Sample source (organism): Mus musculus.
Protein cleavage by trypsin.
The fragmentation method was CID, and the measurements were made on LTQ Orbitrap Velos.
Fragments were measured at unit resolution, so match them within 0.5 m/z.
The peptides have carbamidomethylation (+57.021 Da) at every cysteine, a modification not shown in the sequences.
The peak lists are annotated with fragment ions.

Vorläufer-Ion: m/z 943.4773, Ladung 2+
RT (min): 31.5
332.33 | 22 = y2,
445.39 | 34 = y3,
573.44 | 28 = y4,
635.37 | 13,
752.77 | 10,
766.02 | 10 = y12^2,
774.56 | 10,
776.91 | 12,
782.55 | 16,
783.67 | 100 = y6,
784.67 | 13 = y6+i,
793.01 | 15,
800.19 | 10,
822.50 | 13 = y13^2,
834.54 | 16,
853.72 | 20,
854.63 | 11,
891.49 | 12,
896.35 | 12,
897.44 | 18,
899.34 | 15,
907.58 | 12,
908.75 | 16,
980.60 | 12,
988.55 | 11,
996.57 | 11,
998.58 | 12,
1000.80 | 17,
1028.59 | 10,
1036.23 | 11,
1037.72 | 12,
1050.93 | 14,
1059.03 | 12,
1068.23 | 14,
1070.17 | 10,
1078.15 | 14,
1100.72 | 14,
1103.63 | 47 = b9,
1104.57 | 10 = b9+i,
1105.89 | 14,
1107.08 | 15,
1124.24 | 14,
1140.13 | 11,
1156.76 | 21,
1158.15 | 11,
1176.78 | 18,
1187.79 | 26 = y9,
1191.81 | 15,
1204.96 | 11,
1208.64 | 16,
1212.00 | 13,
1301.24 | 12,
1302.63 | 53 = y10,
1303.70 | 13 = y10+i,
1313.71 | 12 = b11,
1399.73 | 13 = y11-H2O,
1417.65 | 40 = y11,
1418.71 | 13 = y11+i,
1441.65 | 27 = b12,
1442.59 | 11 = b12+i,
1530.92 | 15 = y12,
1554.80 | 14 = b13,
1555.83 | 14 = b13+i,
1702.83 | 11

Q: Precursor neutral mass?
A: 1884.940 Da, i.e. (m/z − 1.00728) × 2.

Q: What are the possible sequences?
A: EIILDDDECPLQIFR[Label:13C(6)15N(4)], 0.99